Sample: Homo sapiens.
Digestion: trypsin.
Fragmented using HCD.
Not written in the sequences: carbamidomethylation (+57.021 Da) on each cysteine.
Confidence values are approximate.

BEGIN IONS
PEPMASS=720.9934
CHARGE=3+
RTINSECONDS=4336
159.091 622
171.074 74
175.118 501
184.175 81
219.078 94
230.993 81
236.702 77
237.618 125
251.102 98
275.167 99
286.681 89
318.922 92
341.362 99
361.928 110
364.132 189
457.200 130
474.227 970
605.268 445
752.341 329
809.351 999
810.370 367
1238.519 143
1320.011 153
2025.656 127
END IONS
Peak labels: W immonium 159.091 | y1 175.118 | b2 219.078 | y4^2 237.618 | int(SY) 251.102 | b3-H2O 364.132 | y4-NH3 457.200 | y4 474.227 | y5 605.268 | y6 752.341 | y7 809.351 | y11 1238.519
First choice: MSYLKNWGEGWGFMPSDR
Confidence in the match: probable, 90%
PTMs: none
Formula: C98H137N25O27S2
Precursor neutral mass: 2159.958 Da
Order not fixed by the main ion series: M1-S2, Y3-W7, G8-W11, P15-D17